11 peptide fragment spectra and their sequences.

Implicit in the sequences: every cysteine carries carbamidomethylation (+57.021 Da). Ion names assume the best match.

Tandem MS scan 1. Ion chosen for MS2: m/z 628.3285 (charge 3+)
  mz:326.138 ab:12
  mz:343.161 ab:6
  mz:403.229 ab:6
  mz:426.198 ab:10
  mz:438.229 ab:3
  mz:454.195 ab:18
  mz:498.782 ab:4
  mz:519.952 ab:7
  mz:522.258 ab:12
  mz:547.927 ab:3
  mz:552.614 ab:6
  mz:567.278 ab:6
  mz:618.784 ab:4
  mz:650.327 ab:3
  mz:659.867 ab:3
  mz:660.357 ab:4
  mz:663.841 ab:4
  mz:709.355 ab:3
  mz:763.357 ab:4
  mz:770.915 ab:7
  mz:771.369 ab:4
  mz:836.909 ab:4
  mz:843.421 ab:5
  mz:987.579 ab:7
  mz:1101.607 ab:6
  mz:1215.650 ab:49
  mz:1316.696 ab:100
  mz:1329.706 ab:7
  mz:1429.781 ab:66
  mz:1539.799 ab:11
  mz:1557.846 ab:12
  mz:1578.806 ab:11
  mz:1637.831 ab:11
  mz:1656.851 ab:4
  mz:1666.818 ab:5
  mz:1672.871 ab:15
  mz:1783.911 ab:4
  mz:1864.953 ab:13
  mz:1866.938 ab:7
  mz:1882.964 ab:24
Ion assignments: b3 (326.138), internal VDQ (343.161), y3 (403.229), a4 (426.198), b4 (454.195), y13+++ (519.952), b5 (567.278), y13-NH3++ (770.915), y9 (1101.607), y10 (1215.650), y11 (1316.696), y12 (1429.781), y13 (1557.846), y14 (1672.871), precursor (1882.964)
What it could be: {"(pyro)-QVDQLTNDKARVEVER": "very likely, 90%"}
Precursor mass error: +4.9 ppm | Explained intensity: 70% | Bond coverage: 7 of 15 | Residues the ladder does not order: Q1-V2, D8-E13, V14-R16

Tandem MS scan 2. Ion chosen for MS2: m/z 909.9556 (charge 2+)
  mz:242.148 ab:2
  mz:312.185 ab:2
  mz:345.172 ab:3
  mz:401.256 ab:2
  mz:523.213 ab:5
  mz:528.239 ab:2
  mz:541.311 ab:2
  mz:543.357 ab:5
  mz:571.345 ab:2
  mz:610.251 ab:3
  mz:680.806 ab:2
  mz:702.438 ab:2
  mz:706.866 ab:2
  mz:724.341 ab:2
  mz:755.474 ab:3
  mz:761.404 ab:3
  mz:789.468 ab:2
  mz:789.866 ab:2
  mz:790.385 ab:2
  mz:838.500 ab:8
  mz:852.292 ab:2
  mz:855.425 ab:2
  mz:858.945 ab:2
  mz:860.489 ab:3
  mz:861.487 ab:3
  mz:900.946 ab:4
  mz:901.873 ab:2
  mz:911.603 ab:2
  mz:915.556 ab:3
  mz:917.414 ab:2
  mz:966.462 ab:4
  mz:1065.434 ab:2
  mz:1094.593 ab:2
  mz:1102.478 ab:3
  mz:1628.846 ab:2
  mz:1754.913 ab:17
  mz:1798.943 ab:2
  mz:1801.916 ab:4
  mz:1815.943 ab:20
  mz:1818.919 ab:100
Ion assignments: y4 (523.213), b5 (571.345), y5 (610.251), b7 (755.474), b8-CH4SO (838.500), precursor-H2O++ (900.946), y8 (917.414), precursor (1818.919)
What it could be: {"KITEVALM(ox)GHLSCDTK": "very likely, 90%"}
Precursor mass error: -2.7 ppm | Explained intensity: 54% | Bond coverage: 5 of 15 | Residues the ladder does not order: K1-V5, A6-L7, G9-L11, C13-K16

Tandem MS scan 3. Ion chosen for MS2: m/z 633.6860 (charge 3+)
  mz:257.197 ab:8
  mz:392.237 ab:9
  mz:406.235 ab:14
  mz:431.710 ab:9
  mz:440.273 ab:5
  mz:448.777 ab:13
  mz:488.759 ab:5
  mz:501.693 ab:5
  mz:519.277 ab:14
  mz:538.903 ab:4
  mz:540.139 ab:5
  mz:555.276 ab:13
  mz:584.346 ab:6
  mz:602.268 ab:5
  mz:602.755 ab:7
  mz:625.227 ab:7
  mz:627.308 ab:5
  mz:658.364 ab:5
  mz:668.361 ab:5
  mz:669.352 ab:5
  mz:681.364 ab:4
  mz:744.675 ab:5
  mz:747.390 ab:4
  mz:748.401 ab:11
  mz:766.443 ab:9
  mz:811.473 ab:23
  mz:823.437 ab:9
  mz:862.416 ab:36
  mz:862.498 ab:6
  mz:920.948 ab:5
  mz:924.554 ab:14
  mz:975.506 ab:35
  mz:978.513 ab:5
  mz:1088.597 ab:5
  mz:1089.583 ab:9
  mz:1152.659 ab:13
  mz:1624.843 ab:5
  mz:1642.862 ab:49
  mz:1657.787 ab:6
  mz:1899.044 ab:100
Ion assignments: b2 (257.197), b7++ (406.235), y7++ (431.710), y4 (519.277), internal PTENI (555.276), b5 (584.346), y11++ (658.364), internal PTENII (668.361), b6-NH3 (681.364), y6 (747.390), b7 (811.473), y7 (862.416), b8 (924.554), y8 (975.506), y9 (1088.597), b10 (1152.659), y14-H2O (1624.843), y14 (1642.862), precursor (1899.044)
What it could be: {"KKPTENIIIDLDKEDK": "very likely, 90%"}
Precursor mass error: +0.1 ppm | Explained intensity: 72% | Bond coverage: 7 of 15 | Residues the ladder does not order: P3-E5, N6-I7, L11-D12, K13-K16

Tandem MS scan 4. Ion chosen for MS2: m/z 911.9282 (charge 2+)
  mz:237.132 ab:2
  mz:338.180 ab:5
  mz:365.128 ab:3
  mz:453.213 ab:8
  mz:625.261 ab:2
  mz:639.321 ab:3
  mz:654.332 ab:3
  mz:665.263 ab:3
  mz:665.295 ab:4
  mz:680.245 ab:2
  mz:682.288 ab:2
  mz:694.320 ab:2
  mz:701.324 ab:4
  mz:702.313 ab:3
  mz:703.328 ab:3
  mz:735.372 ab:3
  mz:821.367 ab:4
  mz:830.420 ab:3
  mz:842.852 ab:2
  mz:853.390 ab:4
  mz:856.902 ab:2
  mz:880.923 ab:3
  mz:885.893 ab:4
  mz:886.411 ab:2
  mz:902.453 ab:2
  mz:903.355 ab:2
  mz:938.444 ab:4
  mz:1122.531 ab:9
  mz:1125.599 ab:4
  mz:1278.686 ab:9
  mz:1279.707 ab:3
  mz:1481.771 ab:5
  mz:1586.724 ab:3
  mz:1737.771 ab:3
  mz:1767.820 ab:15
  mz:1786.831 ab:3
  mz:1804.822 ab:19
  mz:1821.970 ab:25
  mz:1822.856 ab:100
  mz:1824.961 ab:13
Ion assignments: b2 (237.132), b3 (338.180), b4 (453.213), b6 (701.324), y15-H2O++ (853.390), y8 (938.444), y10 (1122.531), y14 (1586.724), precursor (1822.856)
What it could be: {"VHTDFTPSPYDTDSLK": "very likely, 90%"}
Precursor mass error: -0.1 ppm | Explained intensity: 47% | Bond coverage: 5 of 15 | Residues the ladder does not order: V1-H2, F5-T6, P7-S8, P9-K16

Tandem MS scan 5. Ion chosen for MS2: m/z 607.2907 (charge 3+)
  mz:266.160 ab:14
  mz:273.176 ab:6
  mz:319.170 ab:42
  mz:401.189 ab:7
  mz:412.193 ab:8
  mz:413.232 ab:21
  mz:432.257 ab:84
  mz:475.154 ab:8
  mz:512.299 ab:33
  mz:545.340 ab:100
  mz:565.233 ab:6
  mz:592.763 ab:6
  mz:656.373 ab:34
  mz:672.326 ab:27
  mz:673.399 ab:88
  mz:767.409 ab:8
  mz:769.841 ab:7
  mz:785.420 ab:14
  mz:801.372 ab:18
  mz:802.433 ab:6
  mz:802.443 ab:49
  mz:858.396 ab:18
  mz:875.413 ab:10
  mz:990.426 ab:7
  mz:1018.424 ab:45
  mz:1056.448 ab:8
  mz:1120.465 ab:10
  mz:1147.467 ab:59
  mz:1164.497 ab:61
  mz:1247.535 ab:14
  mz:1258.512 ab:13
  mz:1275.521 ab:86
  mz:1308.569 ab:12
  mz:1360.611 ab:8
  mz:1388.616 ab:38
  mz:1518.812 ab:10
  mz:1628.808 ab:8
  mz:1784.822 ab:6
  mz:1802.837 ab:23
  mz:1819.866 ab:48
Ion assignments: b2 (266.160), y5++ (273.176), y3 (319.170), b6++ (401.189), b3 (413.232), y4 (432.257), b4 (512.299), y5 (545.340), b9-H2O++ (565.233), y6-NH3 (656.373), b5 (672.326), y6 (673.399), y7-NH3 (785.420), b6 (801.372), y7 (802.443), b7 (858.396), a8 (990.426), b8 (1018.424), b9 (1147.467), a10 (1247.535), b10-NH3 (1258.512), b10 (1275.521), y11 (1308.569), a11 (1360.611), b11 (1388.616), precursor (1819.866)
What it could be: {"KHFVCEGCEQLLSGR": "near certain, 99%"}
Precursor mass error: -0.1 ppm | Explained intensity: 83% | Bond coverage: 11 of 14 | Residues the ladder does not order: K1-H2, S13-R15

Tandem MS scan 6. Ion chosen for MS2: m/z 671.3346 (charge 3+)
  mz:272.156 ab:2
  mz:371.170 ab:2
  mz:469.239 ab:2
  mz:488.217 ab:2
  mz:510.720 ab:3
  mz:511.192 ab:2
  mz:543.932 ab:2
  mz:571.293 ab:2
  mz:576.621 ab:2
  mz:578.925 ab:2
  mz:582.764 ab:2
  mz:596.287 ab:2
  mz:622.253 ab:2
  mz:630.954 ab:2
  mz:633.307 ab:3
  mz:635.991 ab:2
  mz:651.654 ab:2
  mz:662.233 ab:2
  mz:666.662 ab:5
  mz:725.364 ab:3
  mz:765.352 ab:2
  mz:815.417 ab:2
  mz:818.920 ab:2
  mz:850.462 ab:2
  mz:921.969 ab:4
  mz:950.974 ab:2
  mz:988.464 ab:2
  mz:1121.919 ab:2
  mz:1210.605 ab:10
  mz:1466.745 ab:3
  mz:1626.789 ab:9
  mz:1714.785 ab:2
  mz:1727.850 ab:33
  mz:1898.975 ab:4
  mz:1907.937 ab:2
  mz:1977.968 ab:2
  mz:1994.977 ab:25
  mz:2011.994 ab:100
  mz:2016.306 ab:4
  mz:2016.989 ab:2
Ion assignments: y12-NH3++ (725.364), y7 (850.462), b8 (988.464), y10 (1210.605), y12 (1466.745), y13 (1626.789), y14 (1727.850), precursor (2011.994)
What it could be: {"NGITCQKWSSTSPHRPR": "very likely, 90%"}
Precursor mass error: +0.7 ppm | Explained intensity: 62% | Bond coverage: 6 of 16 | Residues the ladder does not order: N1-I3, Q6-K7, T11-R17

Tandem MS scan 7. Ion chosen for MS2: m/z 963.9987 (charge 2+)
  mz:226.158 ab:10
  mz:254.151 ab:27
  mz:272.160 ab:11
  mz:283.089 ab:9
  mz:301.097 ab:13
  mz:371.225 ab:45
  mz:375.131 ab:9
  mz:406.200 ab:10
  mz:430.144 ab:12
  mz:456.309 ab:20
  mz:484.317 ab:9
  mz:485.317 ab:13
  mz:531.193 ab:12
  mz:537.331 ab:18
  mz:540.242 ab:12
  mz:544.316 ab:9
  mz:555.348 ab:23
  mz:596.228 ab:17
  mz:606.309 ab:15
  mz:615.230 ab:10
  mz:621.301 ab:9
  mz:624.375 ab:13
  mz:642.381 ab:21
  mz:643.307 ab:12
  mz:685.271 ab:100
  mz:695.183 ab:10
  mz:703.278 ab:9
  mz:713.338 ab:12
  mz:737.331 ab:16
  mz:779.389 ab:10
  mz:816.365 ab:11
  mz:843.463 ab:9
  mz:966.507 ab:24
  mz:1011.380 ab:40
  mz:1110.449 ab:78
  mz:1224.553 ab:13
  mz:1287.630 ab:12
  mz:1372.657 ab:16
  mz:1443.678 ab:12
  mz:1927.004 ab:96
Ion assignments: b3-H2O (254.151), b3 (272.160), b4 (371.225), y4 (406.200), b5 (484.317), b6-H2O (537.331), b6 (555.348), y6 (606.309), b7-H2O (624.375), b7 (642.381), y12++ (643.307), y14-H2O++ (713.338), y13 (1372.657), y14 (1443.678)
What it could be: {"GTIVLASPGWTTHSISDGK": "very likely, 90%"}
Precursor mass error: -1.0 ppm | Explained intensity: 29% | Bond coverage: 7 of 18 | Residues the ladder does not order: G1-I3, P8-H13, S14-I15, S16-K19

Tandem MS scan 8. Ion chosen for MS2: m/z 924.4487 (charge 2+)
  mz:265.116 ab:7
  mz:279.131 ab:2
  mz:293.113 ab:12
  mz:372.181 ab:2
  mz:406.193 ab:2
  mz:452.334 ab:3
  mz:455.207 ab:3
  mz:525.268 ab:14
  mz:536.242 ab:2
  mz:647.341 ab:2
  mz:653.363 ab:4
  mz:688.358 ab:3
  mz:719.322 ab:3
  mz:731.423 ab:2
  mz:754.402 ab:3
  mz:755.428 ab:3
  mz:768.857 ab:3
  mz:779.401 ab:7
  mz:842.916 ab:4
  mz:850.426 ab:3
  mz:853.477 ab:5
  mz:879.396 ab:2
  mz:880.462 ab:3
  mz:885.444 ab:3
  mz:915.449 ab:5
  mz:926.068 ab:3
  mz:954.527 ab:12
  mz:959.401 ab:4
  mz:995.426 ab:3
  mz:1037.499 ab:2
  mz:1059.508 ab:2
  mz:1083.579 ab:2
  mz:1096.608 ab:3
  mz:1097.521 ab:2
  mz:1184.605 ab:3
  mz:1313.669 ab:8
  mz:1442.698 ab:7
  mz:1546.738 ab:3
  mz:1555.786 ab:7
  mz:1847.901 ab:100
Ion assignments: a2 (265.116), b2 (293.113), b3 (406.193), y4 (525.268), y5 (653.363), y6 (754.402), y14++ (842.916), y7 (853.477), precursor-H2O++ (915.449), y8 (954.527), b8 (995.426), y9 (1083.579), y10 (1184.605), y11 (1313.669), y12 (1442.698), y13 (1555.786), precursor (1847.901)
What it could be: {"YEIEETETVTKSYQK": "near certain, 99%"}
Precursor mass error: -0.4 ppm | Explained intensity: 75% | Bond coverage: 11 of 14 | Residues the ladder does not order: S12-K15

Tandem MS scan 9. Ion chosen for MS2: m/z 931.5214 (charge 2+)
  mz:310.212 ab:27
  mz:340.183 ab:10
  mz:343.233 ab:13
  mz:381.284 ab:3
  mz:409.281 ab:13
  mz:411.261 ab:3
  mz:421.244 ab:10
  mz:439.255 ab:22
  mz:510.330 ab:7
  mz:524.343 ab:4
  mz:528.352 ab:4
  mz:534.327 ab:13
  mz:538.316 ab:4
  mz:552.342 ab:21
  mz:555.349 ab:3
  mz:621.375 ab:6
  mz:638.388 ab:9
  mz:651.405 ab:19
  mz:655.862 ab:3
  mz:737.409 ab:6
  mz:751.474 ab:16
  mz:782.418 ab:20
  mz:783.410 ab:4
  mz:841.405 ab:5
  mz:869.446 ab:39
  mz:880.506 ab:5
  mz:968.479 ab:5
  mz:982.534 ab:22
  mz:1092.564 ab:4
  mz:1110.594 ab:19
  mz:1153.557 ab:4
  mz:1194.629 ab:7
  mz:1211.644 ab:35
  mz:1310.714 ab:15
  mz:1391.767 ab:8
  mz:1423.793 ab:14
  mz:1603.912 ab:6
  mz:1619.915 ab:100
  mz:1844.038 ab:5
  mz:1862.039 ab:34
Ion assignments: internal IPV (310.212), b3 (340.183), y3 (343.233), internal PVLV (409.281), a4 (411.261), b4-H2O (421.244), b4 (439.255), internal PVLVT (510.330), a5 (524.343), b5-H2O (534.327), b5 (552.342), internal PVLVTQ (638.388), b6 (651.405), y12++ (655.862), y7 (782.418), y8 (869.446), b8 (880.506), y9 (982.534), y10-H2O (1092.564), y10 (1110.594), y11-NH3 (1194.629), y11 (1211.644), y12 (1310.714), y13 (1423.793), y15 (1619.915), precursor (1862.039)
What it could be: {"EIPVLVTQISSTNHPVK": "near certain, 99%"}
Precursor mass error: -1.4 ppm | Explained intensity: 86% | Bond coverage: 10 of 16 | Residues the ladder does not order: E1-I2, S11-H14, P15-K17

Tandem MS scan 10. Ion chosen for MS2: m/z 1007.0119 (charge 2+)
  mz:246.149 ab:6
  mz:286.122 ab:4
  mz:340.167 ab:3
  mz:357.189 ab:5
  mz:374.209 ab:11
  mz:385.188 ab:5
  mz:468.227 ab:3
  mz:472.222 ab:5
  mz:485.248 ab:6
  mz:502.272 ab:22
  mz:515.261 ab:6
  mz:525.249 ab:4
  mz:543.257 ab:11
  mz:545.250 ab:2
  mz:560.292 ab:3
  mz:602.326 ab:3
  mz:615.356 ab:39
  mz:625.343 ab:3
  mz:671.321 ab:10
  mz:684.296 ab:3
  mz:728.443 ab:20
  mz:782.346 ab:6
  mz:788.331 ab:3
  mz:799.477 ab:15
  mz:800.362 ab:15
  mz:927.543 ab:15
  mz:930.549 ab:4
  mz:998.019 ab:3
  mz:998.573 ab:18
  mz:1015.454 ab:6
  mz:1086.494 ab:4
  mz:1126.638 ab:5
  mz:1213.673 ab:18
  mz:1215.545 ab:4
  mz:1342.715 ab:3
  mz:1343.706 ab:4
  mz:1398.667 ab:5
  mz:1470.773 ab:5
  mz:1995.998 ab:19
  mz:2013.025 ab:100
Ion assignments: b3 (286.122), y3-NH3 (357.189), y3 (374.209), b4 (385.188), b5 (472.222), y4-NH3 (485.248), y4 (502.272), a6 (515.261), b6-H2O (525.249), b6 (543.257), y5 (615.356), b7 (671.321), y6 (728.443), b8-H2O (782.346), y7 (799.477), b8 (800.362), y8 (927.543), precursor-H2O++ (998.019), y9 (998.573), b10 (1015.454), b11 (1086.494), y10 (1126.638), y11 (1213.673), y12 (1342.715), b14 (1398.667), y13 (1470.773), precursor (2013.025)
What it could be: {"GPMVSAQESQAQAILQQAR": "near certain, 99%"}
Precursor mass error: -0.8 ppm | Explained intensity: 86% | Bond coverage: 14 of 18 | Residues the ladder does not order: G1-M3, Q17-R19

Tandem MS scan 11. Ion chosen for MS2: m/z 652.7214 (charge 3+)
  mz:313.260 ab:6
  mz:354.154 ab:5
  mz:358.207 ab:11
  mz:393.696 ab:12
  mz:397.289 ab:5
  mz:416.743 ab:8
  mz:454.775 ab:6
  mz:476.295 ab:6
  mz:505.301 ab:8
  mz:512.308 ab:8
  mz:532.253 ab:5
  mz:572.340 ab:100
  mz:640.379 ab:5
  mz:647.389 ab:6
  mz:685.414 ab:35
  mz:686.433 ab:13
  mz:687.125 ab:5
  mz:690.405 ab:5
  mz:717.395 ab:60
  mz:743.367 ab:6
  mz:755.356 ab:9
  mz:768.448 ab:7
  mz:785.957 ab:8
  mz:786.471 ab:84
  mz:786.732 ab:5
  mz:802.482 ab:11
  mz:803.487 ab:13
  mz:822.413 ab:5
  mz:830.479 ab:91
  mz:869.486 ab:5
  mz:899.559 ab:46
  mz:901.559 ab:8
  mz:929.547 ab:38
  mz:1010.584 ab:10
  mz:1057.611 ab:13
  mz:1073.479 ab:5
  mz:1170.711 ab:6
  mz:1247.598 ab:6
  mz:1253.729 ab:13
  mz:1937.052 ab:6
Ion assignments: y9-H2O++ (505.301), y5 (572.340), y12-NH3++ (647.389), b6 (717.395), y7 (786.471), a7 (802.482), b7 (830.479), y8 (899.559), b8 (929.547), y9-NH3 (1010.584), b9 (1057.611), b11-H2O (1253.729)
What it could be: {"KIFQEALVQITLPTVQK": "very likely, 90%"}
Precursor mass error: -1.6 ppm | Explained intensity: 68% | Bond coverage: 6 of 16 | Residues the ladder does not order: K1-A6, T11-L12, P13-K17

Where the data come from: Origin (species): Homo sapiens. The study examines how metabolic syndrome relates to restenosis after stenting in peripheral arterial disease, profiling the proteome and lysine 2-hydroxyisobutyrylation (Khib) in human femoral artery tissue. Whole-proteome and Khib-modified peptide analyses were performed on restenotic vessels from patients with and without metabolic syndrome. The peptides result from digestion with trypsin. Instrument: timsTOF Pro. Where isotope peaks gave a fragment's charge, it was converted to its singly charged m/z.